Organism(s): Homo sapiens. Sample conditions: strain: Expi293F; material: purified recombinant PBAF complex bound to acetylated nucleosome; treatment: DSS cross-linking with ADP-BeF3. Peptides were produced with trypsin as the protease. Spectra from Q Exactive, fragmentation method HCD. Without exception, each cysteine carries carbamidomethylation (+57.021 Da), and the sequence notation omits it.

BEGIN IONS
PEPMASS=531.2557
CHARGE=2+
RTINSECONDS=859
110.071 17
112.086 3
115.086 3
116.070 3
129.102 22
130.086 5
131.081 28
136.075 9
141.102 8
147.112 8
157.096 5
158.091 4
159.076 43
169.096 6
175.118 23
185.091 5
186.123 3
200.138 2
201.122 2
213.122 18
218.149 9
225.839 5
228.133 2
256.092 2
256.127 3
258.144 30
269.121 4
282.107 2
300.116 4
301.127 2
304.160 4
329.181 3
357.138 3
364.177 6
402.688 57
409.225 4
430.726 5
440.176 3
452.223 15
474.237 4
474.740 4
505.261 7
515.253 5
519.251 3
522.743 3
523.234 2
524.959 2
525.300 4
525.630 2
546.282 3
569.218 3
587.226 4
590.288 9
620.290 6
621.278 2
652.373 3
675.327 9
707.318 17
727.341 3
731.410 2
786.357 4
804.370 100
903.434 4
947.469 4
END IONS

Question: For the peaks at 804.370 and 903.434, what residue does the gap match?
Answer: With a residue mass of 99.068, valine (V) matches the gap of 99.064.

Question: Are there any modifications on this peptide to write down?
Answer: None to report.

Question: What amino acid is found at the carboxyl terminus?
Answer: Lysine, i.e. K.

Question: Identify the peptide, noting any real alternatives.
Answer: SAVPSDGTEAK
Certainty: confident

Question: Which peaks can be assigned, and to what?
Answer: 129.102 = y(1)-H2O, 130.086 = y(1)-NH3, 131.081 = a(2), 147.112 = y(1), 157.096 = int. PS-CO, 159.076 = b(2), 185.091 = int. PS, 200.138 = y(2)-H2O, 201.122 = y(2)-NH3, 218.149 = y(2), 258.144 = b(3), 282.107 = int. PSD-H2O, 300.116 = int. PSD, 329.181 = y(3)-H2O, 357.138 = int. PSDG, 402.688 = y(8)^2, 452.223 = y(9)^2, 505.261 = y(5), 522.743 = precursor-NH3^2, 587.226 = int. PSDGTE, 620.290 = y(6), 707.318 = y(7), 786.357 = y(8)-H2O, 804.370 = y(8), 903.434 = y(9)

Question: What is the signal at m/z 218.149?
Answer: m/z 218.149 is assigned as y(2), that is, the last 2 residues (AK), charge 1+.

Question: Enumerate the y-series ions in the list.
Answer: y1, y2, y5, y6, y7, y8 and y9.

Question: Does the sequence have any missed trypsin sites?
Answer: There are none.